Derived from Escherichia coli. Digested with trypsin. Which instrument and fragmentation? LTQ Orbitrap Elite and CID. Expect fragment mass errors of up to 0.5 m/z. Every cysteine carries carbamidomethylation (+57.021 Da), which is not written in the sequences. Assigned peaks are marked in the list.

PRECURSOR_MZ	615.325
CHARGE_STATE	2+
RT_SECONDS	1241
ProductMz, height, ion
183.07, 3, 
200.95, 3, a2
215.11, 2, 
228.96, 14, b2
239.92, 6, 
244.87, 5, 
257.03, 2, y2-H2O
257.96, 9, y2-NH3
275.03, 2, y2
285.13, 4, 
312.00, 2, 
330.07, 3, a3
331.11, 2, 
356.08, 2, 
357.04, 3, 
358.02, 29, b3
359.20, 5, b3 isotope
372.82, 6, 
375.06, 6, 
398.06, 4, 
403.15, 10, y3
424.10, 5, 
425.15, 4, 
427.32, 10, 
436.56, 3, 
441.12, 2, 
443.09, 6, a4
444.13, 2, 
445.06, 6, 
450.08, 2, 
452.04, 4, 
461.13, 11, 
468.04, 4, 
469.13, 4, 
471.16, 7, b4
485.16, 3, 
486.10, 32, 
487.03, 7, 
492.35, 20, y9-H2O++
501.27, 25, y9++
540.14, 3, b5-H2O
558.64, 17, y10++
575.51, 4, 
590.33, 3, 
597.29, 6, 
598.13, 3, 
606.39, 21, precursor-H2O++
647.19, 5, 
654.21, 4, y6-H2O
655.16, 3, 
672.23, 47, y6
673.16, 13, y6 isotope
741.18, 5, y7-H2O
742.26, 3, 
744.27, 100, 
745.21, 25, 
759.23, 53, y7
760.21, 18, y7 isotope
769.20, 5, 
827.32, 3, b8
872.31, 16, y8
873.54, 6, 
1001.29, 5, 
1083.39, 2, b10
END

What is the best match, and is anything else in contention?
LDEISPGDKQK
ID confidence: high, 99%
Competing matches: none found

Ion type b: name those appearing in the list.
b2, b3, b4, b8 and b10.

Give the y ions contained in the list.
y2, y3, y6, y7, y8, y9 and y10.